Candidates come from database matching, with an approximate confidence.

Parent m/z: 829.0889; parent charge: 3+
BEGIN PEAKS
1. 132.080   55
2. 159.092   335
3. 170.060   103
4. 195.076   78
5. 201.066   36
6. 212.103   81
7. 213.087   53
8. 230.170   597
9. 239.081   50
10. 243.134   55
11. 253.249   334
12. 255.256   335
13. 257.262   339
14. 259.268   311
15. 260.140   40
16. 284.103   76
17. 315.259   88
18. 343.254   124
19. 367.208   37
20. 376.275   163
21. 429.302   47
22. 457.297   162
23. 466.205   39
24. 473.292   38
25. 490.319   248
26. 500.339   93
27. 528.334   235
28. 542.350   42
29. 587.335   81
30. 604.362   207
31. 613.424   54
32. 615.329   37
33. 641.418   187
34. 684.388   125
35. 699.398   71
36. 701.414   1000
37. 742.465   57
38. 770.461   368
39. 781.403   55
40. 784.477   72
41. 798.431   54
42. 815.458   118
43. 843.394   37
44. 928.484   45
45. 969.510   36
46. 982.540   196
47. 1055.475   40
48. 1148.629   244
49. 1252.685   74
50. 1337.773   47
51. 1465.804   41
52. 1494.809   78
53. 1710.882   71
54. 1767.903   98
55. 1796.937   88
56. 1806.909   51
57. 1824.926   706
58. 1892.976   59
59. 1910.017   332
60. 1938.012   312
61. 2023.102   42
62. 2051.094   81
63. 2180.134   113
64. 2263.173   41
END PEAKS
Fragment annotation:
343.254 b1
457.297 b2
528.334 b3
641.418 b4
770.461 b5
982.540 b7
1252.685 b9
1494.809 b11
1710.882 b13
1767.903 b14
1824.926 b15
1938.012 b16
969.510 b16++
2051.094 b17
2180.134 b18
1806.909 b15-H2O
2263.173 b19-H2O
315.259 a1
429.302 a2
500.339 a3
613.424 a4
742.465 a5
1796.937 a15
1910.017 a16
2023.102 a17
159.092 immonium W
230.170 intact tag
Best match: (+229.16)-LNALEPDNRIESEGGLIETW (90%)
Mods: a TMT 6/10/11-plex tag on the N-terminus
Formula: C106[13C]4H174N27[15N]O37
Precursor mass error: -10.1 ppm
Bonds covered: 14 of 19
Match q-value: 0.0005
Protein's organism: Pisum sativum
Precursor neutral mass: 2484.245 Da
Order not fixed by the main ion series: P6-D7, N8-R9, I10-E11, S12-E13, T19-W20

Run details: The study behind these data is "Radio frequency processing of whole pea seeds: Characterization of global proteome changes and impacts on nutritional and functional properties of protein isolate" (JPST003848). In terms of species, the sample is from Lathyrus oleraceus subsp. oleraceus. Sample conditions: material: seed protein isolate. Enzymatic digestion was performed using trypsin. The mass spectrometer used for acquisition was Q Exactive.